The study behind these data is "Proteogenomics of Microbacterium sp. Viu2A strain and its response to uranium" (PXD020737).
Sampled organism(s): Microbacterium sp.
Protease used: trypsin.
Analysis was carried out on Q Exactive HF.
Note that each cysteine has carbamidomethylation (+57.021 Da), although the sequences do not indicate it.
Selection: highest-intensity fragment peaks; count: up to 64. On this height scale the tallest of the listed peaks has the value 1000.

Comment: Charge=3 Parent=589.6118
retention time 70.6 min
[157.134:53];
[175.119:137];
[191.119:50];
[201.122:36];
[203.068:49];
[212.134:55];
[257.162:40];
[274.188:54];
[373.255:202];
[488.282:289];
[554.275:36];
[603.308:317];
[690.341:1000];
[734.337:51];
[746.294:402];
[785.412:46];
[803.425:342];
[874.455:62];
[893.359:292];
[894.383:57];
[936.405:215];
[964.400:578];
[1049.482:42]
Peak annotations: y1 175.12 | y2 274.19 | y3 373.26 | y4 488.28 | y5 603.31 | y6 690.34 | y7 803.43 | y8 874.46 | b6 746.29 | b7 893.36 | b8 964.40 | y2-NH3 257.16 | y7-H2O 785.41 | a2 203.07 | a8 936.41 | int(LS) 201.12
Peptide: DDERTEFALSDDVVR
Probability: 99%
Lower-ranked matches: none
Calculated monoisotopic mass: 1765.8119 Da
Explained intensity: 92%
Bonds covered: 9 of 14